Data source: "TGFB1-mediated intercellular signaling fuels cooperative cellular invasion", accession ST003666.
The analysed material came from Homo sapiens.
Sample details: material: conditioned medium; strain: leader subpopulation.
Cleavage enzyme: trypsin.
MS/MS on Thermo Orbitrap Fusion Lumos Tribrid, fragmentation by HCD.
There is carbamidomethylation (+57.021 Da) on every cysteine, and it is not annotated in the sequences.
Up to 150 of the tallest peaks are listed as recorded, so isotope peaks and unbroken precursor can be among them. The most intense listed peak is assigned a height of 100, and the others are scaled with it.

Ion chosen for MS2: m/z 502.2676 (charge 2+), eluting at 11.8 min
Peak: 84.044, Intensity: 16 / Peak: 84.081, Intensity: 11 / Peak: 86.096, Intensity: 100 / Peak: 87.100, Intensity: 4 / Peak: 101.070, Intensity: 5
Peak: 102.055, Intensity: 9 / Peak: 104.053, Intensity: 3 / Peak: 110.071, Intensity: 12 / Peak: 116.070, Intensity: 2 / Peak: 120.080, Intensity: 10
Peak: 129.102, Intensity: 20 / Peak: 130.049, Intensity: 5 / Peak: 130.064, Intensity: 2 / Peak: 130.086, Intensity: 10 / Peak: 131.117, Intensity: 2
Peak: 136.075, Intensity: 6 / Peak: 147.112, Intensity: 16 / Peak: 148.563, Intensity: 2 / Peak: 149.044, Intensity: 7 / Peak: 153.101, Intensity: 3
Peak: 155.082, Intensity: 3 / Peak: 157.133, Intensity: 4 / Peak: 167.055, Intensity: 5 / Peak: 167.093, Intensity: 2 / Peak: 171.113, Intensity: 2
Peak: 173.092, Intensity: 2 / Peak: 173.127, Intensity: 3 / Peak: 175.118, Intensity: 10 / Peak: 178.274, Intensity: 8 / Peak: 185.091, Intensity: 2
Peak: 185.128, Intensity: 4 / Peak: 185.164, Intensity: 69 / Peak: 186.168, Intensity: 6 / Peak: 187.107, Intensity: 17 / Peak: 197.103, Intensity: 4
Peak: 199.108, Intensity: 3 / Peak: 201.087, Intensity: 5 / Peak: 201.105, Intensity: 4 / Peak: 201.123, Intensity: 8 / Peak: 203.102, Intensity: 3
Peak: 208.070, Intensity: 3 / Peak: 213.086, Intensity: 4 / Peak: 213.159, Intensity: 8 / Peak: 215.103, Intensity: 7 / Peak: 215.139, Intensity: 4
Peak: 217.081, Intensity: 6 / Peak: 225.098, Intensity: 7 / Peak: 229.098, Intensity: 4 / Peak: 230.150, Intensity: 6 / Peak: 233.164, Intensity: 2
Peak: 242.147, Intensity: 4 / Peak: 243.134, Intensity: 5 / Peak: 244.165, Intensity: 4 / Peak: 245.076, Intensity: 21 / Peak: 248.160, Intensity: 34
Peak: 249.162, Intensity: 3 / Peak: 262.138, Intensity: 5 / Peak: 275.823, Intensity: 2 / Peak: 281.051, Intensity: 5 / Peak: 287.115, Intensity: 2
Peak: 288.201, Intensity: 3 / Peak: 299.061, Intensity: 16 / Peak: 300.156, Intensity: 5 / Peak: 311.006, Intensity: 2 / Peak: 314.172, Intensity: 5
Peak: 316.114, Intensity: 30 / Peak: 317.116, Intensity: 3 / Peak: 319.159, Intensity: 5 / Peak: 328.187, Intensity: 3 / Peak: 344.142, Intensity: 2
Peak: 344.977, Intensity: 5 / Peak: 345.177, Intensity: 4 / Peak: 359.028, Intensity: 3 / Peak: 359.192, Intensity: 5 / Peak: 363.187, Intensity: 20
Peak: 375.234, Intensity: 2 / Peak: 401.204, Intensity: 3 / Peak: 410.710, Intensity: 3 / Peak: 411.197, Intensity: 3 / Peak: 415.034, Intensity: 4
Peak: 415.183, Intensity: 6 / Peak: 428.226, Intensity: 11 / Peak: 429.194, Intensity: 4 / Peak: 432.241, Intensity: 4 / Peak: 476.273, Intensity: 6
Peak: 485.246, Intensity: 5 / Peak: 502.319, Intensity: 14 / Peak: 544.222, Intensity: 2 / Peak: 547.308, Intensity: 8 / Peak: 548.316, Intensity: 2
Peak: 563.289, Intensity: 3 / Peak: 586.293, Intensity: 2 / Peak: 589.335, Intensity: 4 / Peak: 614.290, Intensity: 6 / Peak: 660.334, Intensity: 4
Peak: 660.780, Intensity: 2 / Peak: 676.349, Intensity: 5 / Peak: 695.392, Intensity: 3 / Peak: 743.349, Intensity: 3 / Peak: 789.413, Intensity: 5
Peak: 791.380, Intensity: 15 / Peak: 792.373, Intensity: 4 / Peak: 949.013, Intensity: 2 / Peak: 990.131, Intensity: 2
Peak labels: 147.112 = y1, 248.160 = y2, 363.187 = y3, 476.273 = y4, 547.308 = y5, 676.349 = y6, 791.380 = y7, 213.159 = b2, 328.187 = b3, 129.102 = y1-H2O, 130.086 = y1-NH3, 230.150 = y2-H2O, 345.177 = y3-H2O, 185.164 = a2, 300.156 = int. AID, 314.172 = int. EAI, 316.114 = int. DEA, 401.204 = int. AIDT, 415.183 = int. VDEA, 84.044 = immonium E-H2O, 84.081 = immonium K-NH3, 86.096 = immonium L/I, 102.055 = immonium E, 87.100 = immonium L/I+i, 186.168 = a2+i, 249.162 = y2+i, 317.116 = int. DEA+i, 548.316 = y5+i
Leading candidate: LVDEAIDTK
Estimated probability: 99%
Chemical formula: C43H74N10O17
Monoisotopic mass: 1002.5233 Da
Mass error: -2.7 ppm
Share of listed intensity explained: 54%
Bonds covered: 7 of 8
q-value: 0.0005
Protein's organism: Homo sapiens